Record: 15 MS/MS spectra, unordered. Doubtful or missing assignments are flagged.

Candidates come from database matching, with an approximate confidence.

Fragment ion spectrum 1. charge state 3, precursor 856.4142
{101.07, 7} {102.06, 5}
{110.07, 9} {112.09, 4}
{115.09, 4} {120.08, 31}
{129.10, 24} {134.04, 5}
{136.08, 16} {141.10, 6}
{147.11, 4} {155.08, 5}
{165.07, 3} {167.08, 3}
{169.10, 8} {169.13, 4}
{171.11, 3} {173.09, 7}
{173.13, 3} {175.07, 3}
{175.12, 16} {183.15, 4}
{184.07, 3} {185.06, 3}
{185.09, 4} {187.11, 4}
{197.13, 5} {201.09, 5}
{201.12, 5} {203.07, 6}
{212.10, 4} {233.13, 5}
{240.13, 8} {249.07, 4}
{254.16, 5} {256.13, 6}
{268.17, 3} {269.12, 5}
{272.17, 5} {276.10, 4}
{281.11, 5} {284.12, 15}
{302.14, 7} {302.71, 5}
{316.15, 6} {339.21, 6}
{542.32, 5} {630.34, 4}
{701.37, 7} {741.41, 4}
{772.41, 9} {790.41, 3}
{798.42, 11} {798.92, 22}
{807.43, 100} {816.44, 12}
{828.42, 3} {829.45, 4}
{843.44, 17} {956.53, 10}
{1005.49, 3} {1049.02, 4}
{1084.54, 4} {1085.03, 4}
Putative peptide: ANTISHVDTTT[+79.9663]M[+15.9949]QLIAAANAQAAR at M+2 20%; ANTIS[+79.9663]HVDTTTM[+15.9949]QLIAAANAQAAR at M+2 20%; ANTISHVDT[+79.9663]TTM[+15.9949]QLIAAANAQAAR at M+2 15%; ANT[+79.9663]ISHVDTTTM[+15.9949]QLIAAANAQAAR at M+2 15%
Annotation (first sequence):
  175.12 y1
  630.34 y6
  701.37 y7
  772.41 y8
  843.44 y9
  956.53 y10
  269.12 b3-H2O
  101.07 immonium Q
  110.07 immonium H
  112.09 immonium R-NH3

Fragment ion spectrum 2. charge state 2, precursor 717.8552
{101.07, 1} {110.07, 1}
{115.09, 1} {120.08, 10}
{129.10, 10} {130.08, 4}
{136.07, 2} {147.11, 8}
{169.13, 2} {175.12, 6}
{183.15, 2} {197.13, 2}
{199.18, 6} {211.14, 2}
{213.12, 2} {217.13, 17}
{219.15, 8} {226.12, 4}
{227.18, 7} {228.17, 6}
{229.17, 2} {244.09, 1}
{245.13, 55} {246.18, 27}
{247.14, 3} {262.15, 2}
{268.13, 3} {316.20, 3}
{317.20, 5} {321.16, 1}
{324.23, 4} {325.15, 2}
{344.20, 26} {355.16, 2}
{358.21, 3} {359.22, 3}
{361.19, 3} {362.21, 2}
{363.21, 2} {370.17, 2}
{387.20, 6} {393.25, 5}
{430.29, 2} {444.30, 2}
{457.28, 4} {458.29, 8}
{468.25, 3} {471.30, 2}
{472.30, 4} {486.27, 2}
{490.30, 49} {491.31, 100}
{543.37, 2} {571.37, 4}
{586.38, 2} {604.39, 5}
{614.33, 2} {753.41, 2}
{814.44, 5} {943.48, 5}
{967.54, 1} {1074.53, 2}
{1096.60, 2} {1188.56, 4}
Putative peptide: FVNMESLQVPDR 90%
Modified residues: none
Formula: C62H99N17O20S
Bonds covered: 8 of 11
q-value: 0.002
From protein: Saccharopine dehydrogenase [NAD(+), L-lysine-forming] (lys-4, Q7SFX6)
Protein positions: 256-267
Specificity: one end was not made by the enzyme
Residues the ladder does not order: F1-V2, S6-L7, P10-D11
Annotation:
  175.12 y1
  387.20 y3
  486.27 y4
  614.33 y5
  814.44 y7
  943.48 y8
  1074.53 y9
  1188.56 y10
  247.14 b2
  361.19 b3
  370.17 y3-NH3
  219.15 a2
  101.07 immonium Q
  120.08 immonium F

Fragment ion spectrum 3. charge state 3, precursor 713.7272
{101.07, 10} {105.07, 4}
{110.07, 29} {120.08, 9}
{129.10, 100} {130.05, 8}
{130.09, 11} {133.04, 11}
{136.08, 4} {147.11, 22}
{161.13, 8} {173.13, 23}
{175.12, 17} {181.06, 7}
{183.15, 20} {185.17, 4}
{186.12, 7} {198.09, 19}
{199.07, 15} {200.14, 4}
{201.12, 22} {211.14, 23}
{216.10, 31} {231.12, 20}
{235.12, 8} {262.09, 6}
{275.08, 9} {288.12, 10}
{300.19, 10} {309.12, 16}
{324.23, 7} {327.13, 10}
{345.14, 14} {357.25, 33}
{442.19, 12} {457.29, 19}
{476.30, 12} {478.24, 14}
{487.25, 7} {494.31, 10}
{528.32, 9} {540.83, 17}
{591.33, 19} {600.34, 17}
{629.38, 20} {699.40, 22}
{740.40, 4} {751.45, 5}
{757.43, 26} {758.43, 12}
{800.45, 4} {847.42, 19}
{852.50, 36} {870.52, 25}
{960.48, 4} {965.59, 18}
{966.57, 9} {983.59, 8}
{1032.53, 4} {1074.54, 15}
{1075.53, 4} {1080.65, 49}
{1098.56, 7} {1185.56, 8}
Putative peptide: KATGEIVTC[+57.0215]NVITEKHPLK at M+1 95%
Modified residues: carbamidomethylation on C9
Formula: C93H160N26O29S
Bonds covered: 13 of 18
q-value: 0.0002
From protein: 60S ribosomal protein L20 (NCU08389, V5IQT8)
Protein positions: 53-71
Residues the ladder does not order: K1-A2, T3-E5, E14-K15, P17-L18
Annotation:
  147.11 y1
  357.25 y3
  494.31 y4
  751.45 y6
  852.50 y7
  965.59 y8
  200.14 b2
  487.25 b5
  600.34 b6
  699.40 b7
  800.45 b8
  960.48 b9
  1074.54 b10
  129.10 y1-H2O
  130.09 y1-NH3
  476.30 y4-H2O
  235.12 b5-H2O++
  288.12 internal-TGE
  110.07 immonium H
  133.04 immonium C(cam)

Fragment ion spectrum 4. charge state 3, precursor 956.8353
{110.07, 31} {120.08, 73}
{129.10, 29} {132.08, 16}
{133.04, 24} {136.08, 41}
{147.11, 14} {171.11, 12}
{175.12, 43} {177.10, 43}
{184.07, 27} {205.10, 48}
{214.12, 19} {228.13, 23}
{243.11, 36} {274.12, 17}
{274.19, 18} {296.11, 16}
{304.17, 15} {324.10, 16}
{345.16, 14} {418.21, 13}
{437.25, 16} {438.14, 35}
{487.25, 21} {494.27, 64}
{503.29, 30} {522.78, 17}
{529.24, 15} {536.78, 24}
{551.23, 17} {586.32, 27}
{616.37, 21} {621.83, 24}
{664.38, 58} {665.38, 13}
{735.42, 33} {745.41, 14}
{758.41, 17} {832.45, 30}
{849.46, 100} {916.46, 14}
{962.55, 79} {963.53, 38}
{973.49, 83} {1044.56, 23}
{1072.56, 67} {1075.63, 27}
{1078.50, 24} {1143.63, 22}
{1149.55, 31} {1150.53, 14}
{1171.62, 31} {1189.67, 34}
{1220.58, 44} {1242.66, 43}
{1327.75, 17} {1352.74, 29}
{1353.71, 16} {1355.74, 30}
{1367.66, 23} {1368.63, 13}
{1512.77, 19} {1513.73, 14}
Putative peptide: RGPYLGNSAGVVAIC[+57.0215]YNLINAGIGYVR at M+1 99%
Modified residues: carbamidomethylation on C15
Formula: C128H203N37O36S
Bonds covered: 17 of 26
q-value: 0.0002
From protein: Mitochondrial import inner membrane translocase subunit tim23 (tim23, U9W395)
Protein positions: 153-179
Residues the ladder does not order: R1-A9, G22-I23
Annotation:
  175.12 y1
  274.19 y2
  437.25 y3
  494.27 y4
  664.38 y6
  735.42 y7
  849.46 y8
  962.55 y9
  1075.63 y10
  1189.67 y11
  1352.74 y12
  1512.77 y13
  916.46 b9
  973.49 b10
  487.25 b10++
  1072.56 b11
  536.78 b11++
  1171.62 b12
  586.32 b12++
  1242.66 b13
  621.83 b13++
  1355.74 b14
  832.45 y8-NH3
  1044.56 a11
  1143.63 a12
  1327.75 a14
  171.11 internal-LG
  228.13 internal-NL
  243.11 internal-NAG
  274.12 internal-IC[+57.0215]
  296.11 internal-C[+57.0215]Y-CO
  324.10 internal-C[+57.0215]Y
  345.16 internal-AIC[+57.0215]
  438.14 internal-C[+57.0215]YN
  551.23 internal-IC[+57.0215]YN
  133.04 immonium C(cam)
  136.08 immonium Y

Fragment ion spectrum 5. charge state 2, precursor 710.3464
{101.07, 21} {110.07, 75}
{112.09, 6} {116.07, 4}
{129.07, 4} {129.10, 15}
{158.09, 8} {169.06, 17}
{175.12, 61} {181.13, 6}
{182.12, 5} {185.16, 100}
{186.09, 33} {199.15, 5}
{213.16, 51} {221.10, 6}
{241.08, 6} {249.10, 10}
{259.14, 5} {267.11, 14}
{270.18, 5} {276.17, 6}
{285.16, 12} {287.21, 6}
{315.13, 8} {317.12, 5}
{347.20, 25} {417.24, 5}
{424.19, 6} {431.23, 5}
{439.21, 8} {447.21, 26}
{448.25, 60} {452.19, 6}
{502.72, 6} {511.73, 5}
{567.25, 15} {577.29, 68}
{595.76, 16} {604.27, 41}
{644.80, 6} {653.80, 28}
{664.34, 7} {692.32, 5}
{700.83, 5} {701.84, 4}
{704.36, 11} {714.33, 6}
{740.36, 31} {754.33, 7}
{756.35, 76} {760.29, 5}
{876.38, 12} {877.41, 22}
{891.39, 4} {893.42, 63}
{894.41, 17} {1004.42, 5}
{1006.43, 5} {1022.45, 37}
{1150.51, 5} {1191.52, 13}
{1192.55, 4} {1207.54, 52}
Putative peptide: IVGQEH[+15.9949]YETATR 65%
Annotation:
  175.12 y1
  276.17 y2
  347.20 y3
  448.25 y4
  577.29 y5
  740.36 y6
  893.42 y7
  447.21 y7++
  1022.45 y8
  511.73 y8++
  1150.51 y9
  1207.54 y10
  604.27 y10++
  653.80 y11++
  213.16 b2
  270.18 b3
  158.09 y1-NH3
  259.14 y2-NH3
  431.23 y4-NH3
  876.38 y7-NH3
  502.72 y8-H2O++
  567.25 y9-NH3++
  595.76 y10-NH3++
  644.80 y11-H2O++
  185.16 a2
  186.09 internal-GQ
  285.16 internal-VGQ
  315.13 internal-GQE
  317.12 internal-H[+15.9949]Y
  101.07 immonium Q
  110.07 immonium H
  112.09 immonium R-NH3

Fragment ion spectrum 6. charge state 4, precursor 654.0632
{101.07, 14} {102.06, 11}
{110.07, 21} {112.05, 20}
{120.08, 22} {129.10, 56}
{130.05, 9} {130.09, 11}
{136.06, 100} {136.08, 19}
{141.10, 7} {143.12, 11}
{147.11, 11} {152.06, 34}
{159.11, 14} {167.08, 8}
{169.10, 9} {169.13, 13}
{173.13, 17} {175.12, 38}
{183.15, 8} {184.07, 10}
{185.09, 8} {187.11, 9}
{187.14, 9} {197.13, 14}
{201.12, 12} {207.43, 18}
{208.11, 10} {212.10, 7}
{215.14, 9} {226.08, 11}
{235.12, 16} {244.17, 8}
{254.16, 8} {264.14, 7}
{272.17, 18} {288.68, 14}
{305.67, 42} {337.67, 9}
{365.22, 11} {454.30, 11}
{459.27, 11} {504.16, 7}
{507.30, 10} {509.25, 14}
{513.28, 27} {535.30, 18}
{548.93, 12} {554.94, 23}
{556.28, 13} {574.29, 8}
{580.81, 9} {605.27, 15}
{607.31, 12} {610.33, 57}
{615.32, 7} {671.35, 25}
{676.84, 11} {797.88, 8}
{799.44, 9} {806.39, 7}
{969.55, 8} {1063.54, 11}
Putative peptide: HPPQT[+79.9663]PSGPSRPDTSSPPVPPSGPR at M+1 45%; HPPQTPSGPSRPDTSS[+79.9663]PPVPPSGPR at M+1 15%; HPPQTPSGPSRPDTS[+79.9663]SPPVPPSGPR at M+1 5%
Annotation (first sequence):
  175.12 y1
  272.17 y2
  513.28 y5
  610.33 y6
  305.67 y6++
  235.12 b2
  254.16 y2-H2O
  580.81 y12-H2O++
  101.07 immonium Q
  110.07 immonium H

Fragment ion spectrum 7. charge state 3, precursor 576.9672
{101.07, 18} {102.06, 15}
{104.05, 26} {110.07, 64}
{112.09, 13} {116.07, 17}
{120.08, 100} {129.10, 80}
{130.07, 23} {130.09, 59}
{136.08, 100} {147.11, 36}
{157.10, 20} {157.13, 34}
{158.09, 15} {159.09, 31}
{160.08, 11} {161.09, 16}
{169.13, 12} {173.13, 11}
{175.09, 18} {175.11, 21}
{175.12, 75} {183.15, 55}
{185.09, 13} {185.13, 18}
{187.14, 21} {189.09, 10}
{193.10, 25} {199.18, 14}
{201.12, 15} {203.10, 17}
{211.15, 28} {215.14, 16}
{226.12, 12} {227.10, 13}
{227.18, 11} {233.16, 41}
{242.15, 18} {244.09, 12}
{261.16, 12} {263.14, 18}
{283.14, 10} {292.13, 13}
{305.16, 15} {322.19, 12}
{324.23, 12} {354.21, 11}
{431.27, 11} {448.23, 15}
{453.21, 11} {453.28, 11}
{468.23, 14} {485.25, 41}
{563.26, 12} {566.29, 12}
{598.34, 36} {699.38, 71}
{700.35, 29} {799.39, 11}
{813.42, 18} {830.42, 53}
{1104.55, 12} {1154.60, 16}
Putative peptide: TTDQKGPAVMTIYFR at M+1 99%
Modified residues: none
Formula: C77H122N20O23S
Bonds covered: 8 of 14
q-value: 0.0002
From protein: Large ribosomal subunit protein mL61 (mrp49, Q7RWZ7)
Protein positions: 73-87
Residues the ladder does not order: D3-K5, G6-V9
Annotation:
  175.12 y1
  322.19 y2
  485.25 y3
  598.34 y4
  699.38 y5
  830.42 y6
  1154.60 y10
  203.10 b2
  158.09 y1-NH3
  305.16 y2-NH3
  468.23 y3-NH3
  185.09 b2-H2O
  175.11 a2
  226.12 internal-GPA
  354.21 internal-KGPA
  101.07 immonium Q
  104.05 immonium M
  112.09 immonium R-NH3
  120.08 immonium F
  136.08 immonium Y

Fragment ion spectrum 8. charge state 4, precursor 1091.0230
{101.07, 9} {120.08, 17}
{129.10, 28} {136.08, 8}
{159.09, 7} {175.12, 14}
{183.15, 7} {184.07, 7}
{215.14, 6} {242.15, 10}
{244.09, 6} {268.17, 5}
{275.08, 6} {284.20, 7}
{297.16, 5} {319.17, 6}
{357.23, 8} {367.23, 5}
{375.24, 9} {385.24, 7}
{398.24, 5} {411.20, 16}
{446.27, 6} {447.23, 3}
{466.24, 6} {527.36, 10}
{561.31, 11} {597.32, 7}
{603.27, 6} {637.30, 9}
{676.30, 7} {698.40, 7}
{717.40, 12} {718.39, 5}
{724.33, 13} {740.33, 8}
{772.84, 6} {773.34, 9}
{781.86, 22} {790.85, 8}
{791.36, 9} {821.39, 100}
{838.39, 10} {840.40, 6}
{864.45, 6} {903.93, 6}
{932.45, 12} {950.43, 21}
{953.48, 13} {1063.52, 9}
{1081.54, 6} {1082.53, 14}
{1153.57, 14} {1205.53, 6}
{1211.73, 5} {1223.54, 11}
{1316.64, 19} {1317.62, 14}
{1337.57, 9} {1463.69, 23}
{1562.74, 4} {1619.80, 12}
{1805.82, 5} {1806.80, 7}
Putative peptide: EAAYHHGEQSLQQTIIGLAQNFVGSNNINC[+57.0215]LEPSGNFGSR at M+3 55%; EAAYHHGEQSLQQTIIGLAQN[+0.9840]FVGSNNINC[+57.0215]LEPSGNFGSR at M+2 10%; EAAYHHGEQSLQQTIIGLAQNFVGSN[+0.9840]NINC[+57.0215]LEPSGNFGSR at M+2 10%; EAAYHHGEQSLQQTIIGLAQNFVGSNN[+0.9840]INC[+57.0215]LEPSGNFGSR at M+2 10%
From protein: DNA topoisomerase 2 (NCU06338, V5IMJ3)
Protein positions: 925-964
Annotation (first sequence):
  175.12 y1
  319.17 y3
  466.24 y4
  637.30 y6
  724.33 y7
  821.39 y8
  411.20 y8++
  950.43 y9
  1063.52 y10
  1337.57 y12
  1223.54 b11
  676.30 b12++
  740.33 b13++
  790.85 b14++
  903.93 b16++
  932.45 b17++
  1205.53 b11-H2O
  603.27 b11-H2O++
  781.86 b14-H2O++
  838.39 b15-H2O++
  215.14 internal-TI
  242.15 internal-LQ
  275.08 internal-NC[+57.0215]
  284.20 internal-IIG
  385.24 internal-TIIG
  101.07 immonium Q
  120.08 immonium F
  136.08 immonium Y
  791.36 b14++ isotope

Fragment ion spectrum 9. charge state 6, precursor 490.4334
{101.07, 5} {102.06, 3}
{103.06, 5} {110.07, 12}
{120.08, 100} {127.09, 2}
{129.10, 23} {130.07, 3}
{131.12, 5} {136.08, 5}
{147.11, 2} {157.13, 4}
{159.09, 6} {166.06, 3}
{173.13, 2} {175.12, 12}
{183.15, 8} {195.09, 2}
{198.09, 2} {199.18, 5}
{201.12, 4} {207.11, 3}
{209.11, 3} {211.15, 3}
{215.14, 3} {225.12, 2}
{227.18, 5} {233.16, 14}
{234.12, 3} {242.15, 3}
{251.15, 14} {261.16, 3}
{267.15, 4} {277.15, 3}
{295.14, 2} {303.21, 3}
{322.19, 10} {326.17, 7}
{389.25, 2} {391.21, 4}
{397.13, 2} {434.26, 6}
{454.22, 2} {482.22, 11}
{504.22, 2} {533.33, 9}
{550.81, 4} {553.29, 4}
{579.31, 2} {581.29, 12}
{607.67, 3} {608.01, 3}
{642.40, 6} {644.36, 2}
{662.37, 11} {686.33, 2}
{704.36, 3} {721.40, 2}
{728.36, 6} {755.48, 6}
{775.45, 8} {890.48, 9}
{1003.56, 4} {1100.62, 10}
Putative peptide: IHAC[+57.0215]VFFIQPTGHSLKPLDIEVMKR at M+1 95%
Modified residues: carbamidomethylation on C4
Formula: C134H214N36O34S2
Bonds covered: 15 of 24
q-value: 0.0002
From protein: Cell division control protein 3 (NCU08297, V5IMG4)
Protein positions: 194-218
Residues the ladder does not order: I1-H2, F7-Q9, P10-K16
Annotation:
  175.12 y1
  303.21 y2
  434.26 y3
  533.33 y4
  662.37 y5
  775.45 y6
  890.48 y7
  1003.56 y8
  1100.62 y9
  550.81 y9++
  607.67 y16+++
  251.15 b2
  322.19 b3
  482.22 b4
  581.29 b5
  728.36 b6
  644.36 y5-H2O
  553.29 a5
  173.13 internal-SL-CO
  183.15 internal-PL-CO
  195.09 internal-GH
  201.12 internal-SL
  211.15 internal-PL
  233.16 internal-FI-CO
  242.15 internal-IQ
  261.16 internal-FI
  295.14 internal-FF
  326.17 internal-PLD
  101.07 immonium Q
  102.06 immonium E
  110.07 immonium H
  120.08 immonium F
  608.01 y16+++ isotope

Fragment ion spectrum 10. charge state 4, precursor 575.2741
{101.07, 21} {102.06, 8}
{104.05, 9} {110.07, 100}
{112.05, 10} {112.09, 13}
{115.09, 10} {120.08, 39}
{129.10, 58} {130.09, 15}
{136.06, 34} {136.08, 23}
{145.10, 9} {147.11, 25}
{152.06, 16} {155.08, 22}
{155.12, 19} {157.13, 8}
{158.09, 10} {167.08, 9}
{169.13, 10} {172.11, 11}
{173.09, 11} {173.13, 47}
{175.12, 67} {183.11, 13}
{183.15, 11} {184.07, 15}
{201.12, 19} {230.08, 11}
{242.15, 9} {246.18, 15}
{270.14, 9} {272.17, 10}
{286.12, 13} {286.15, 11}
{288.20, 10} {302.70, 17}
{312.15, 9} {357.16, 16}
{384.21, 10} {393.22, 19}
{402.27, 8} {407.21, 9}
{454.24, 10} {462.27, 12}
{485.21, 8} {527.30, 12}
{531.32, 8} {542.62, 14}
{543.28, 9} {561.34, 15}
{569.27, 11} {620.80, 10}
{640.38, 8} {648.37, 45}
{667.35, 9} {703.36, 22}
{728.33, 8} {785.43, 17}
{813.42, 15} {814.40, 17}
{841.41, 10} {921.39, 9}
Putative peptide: RES[+79.9663]VDGGSKPGMALQGDEGVVK at M+2 85%; RESVDGGS[+79.9663]KPGMALQGDEGVVK at M+2 5%
Modified residues: phosphorylation on S3
Formula: C91H155N28O37PS
Bonds covered: 7 of 21
From protein: Two-component system protein A (hcp-1, Q7RZ05)
Protein positions: 806-827
Residues the ladder does not order: R1-E2, S3-Q15, G16-D17
Annotation (first sequence):
  147.11 y1
  246.18 y2
  173.13 y3++
  402.27 y4
  531.32 y5
  703.36 y7
  286.15 b2
  129.10 y1-H2O
  130.09 y1-NH3
  814.40 y8-NH3
  407.21 y8-H2O++
  454.24 b4-H3PO4
  569.27 b5-H3PO4
  230.08 internal-DGG
  357.16 internal-PGMA
  101.07 immonium Q
  102.06 immonium E
  104.05 immonium M
  112.09 immonium R-NH3

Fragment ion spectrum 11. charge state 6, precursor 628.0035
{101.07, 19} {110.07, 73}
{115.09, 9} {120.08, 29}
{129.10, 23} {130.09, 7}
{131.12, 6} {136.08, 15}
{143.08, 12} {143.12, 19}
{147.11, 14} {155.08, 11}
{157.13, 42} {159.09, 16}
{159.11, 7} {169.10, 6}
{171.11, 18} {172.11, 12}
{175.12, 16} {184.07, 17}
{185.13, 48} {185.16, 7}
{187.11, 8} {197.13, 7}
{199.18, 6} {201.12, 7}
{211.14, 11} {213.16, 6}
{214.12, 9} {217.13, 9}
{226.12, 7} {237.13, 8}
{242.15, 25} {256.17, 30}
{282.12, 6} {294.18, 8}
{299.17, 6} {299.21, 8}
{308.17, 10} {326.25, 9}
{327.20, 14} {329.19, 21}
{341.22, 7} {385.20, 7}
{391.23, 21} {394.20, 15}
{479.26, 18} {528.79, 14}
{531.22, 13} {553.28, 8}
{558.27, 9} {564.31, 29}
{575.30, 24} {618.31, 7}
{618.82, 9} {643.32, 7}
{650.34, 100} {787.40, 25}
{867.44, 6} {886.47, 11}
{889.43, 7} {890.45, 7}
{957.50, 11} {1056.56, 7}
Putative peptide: LAAALQASQFEHTLQLGHVSMLTSVAVAVHPSHPGR at M+2 85%
Modified residues: none
Formula: C166H266N50O48S
Bonds covered: 12 of 35
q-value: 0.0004
From protein: Uncharacterized protein (NCU07409, Q7S0U6)
Protein positions: 298-333
Residues the ladder does not order: L1-A2, L5-V25, S32-H33, P34-G35
Annotation:
  175.12 y1
  329.19 y3
  553.28 y5
  650.34 y6
  787.40 y7
  394.20 y7++
  886.47 y8
  957.50 y9
  479.26 y9++
  1056.56 y10
  528.79 y10++
  564.31 y11++
  185.13 b2
  256.17 b3
  327.20 b4
  385.20 y7-H2O++
  157.13 a2
  299.21 a4
  115.09 internal-AA-CO
  143.08 internal-AA
  143.12 internal-LG-CO
  155.08 internal-PG
  159.11 internal-VS-CO
  169.10 internal-VS-H2O
  171.11 internal-LG
  187.11 internal-VS
  214.12 internal-AAA
  237.13 internal-HV
  242.15 internal-LQ
  299.17 internal-QLG
  308.17 internal-LGH
  341.22 internal-VAVA
  101.07 immonium Q
  110.07 immonium H
  120.08 immonium F

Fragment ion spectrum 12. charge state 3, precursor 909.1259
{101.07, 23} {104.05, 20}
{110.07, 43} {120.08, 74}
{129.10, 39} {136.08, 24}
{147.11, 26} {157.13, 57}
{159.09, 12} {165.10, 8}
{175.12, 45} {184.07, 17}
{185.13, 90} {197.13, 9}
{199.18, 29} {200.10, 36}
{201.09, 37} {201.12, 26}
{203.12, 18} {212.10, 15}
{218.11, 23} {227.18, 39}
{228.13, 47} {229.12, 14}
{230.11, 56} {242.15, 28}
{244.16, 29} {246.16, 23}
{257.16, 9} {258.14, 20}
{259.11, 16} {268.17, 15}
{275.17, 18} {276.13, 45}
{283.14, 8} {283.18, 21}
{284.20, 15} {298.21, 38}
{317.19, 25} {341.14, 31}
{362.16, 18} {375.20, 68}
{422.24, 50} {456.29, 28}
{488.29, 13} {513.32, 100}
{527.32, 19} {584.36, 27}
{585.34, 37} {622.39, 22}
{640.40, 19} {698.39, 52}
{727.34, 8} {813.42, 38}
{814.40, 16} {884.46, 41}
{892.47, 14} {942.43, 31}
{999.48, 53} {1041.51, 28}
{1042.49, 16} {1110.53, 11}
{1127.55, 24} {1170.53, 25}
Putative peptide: LLALTGAISAGPGADASMQDADNAPVAAR at M+1 90%
Modified residues: none
Formula: C114H190N34O41S
Bonds covered: 13 of 28
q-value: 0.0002
From protein: Proteasome regulatory particle (rpn-7, Q7RZ97)
Protein positions: 295-323
Residues the ladder does not order: L4-A7, I8-M18, P25-V26
Annotation:
  175.12 y1
  246.16 y2
  317.19 y3
  513.32 y5
  257.16 y5++
  584.36 y6
  698.39 y7
  813.42 y8
  884.46 y9
  999.48 y10
  1127.55 y11
  227.18 b2
  298.21 b3
  640.40 b7
  1110.53 y11-NH3
  622.39 b7-H2O
  199.18 a2
  212.10 internal-GPG
  230.11 internal-TGA
  242.15 internal-GAI
  268.17 internal-APV
  283.14 internal-NAP
  341.14 internal-PGAD
  101.07 immonium Q
  104.05 immonium M

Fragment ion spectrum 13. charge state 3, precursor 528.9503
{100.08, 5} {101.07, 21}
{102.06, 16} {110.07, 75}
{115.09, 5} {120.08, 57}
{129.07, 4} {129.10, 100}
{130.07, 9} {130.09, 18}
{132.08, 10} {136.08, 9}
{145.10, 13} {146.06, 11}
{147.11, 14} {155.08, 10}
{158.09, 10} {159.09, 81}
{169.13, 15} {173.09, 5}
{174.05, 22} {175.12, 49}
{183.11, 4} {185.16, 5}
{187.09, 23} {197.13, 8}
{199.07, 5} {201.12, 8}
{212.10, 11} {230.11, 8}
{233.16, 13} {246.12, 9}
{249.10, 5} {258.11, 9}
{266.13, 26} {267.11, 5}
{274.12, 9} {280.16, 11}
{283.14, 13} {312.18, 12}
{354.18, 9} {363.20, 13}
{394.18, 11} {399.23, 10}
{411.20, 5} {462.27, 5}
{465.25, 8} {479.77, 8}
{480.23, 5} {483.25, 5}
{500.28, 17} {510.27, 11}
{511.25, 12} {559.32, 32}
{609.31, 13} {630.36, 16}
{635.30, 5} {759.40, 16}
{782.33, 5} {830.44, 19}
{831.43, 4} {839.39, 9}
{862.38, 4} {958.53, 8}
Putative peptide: ATQEPVKAEAPVSTR at M+1 99%
Modified residues: none
Formula: C67H114N20O24
Bonds covered: 9 of 14
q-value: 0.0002
From protein: Actin cytoskeleton-regulatory complex protein pan-1 (pan-1, Q7SAT8)
Protein positions: 951-965
Residues the ladder does not order: A1-T2, Q3-V6, S13-T14
Annotation:
  175.12 y1
  363.20 y3
  462.27 y4
  559.32 y5
  280.16 y5++
  630.36 y6
  759.40 y7
  830.44 y8
  958.53 y9
  479.77 y9++
  173.09 b2
  158.09 y1-NH3
  155.08 b2-H2O
  283.14 b3-H2O
  145.10 a2
  101.07 immonium Q
  102.06 immonium E

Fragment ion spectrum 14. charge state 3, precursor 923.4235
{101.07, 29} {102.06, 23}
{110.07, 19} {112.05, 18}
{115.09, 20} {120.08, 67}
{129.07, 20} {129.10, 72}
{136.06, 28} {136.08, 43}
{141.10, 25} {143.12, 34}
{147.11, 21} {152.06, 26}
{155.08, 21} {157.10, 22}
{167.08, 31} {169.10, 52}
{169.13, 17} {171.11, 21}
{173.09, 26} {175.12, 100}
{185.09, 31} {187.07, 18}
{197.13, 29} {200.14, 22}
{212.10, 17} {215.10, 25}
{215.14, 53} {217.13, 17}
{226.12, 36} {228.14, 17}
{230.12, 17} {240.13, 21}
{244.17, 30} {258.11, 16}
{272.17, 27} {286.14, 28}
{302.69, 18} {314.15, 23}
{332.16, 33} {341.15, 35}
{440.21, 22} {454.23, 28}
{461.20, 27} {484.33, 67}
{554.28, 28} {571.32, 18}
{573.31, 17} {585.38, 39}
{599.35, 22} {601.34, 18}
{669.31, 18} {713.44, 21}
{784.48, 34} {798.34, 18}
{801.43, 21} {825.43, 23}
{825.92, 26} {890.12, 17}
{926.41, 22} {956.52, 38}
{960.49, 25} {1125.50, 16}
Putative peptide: EIPS[+79.9663]FLQQQGDAGSDSAGDAQTPVIR at M+1 40%; EIPSFLQQQGDAGSDS[+79.9663]AGDAQTPVIR at M+1 10%; EIPSFLQQQGDAGS[+79.9663]DSAGDAQTPVIR at M+1 5%
Annotation (first sequence):
  175.12 y1
  484.33 y4
  585.38 y5
  713.44 y6
  784.48 y7
  956.52 y9
  102.06 a1
  215.14 a2
  314.15 internal-QQG
  101.07 immonium Q
  120.08 immonium F

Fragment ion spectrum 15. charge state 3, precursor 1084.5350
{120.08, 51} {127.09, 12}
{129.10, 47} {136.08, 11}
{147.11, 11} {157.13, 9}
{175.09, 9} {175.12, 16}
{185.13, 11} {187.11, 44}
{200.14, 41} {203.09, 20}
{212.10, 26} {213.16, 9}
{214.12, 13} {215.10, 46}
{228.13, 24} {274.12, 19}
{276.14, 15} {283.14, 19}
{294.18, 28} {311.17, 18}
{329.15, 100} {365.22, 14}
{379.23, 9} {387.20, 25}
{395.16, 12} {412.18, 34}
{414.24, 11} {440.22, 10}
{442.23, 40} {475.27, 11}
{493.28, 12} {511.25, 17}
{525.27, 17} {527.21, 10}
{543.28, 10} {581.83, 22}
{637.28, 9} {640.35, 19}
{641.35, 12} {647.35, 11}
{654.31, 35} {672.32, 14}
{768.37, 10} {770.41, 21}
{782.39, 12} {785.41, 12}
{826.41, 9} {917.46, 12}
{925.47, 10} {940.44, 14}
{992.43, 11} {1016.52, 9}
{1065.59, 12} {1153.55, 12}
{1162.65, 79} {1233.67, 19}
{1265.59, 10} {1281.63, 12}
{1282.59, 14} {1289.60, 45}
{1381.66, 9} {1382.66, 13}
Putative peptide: AMAYSIENHPPAGLFTFIPSIDDDFIPDR at M+2 80%
Annotation:
  175.12 y1
  387.20 y3
  647.35 y5
  992.43 y8
  1289.60 y11
  203.09 b2
  274.12 b3
  1282.59 b12
  175.09 a2
  120.08 immonium F
  136.08 immonium Y

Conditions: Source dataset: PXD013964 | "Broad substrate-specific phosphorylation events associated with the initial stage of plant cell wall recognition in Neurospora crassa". Organism(s): Neurospora crassa. Enzyme: trypsin. Measurements were performed with Q Exactive as the instrument.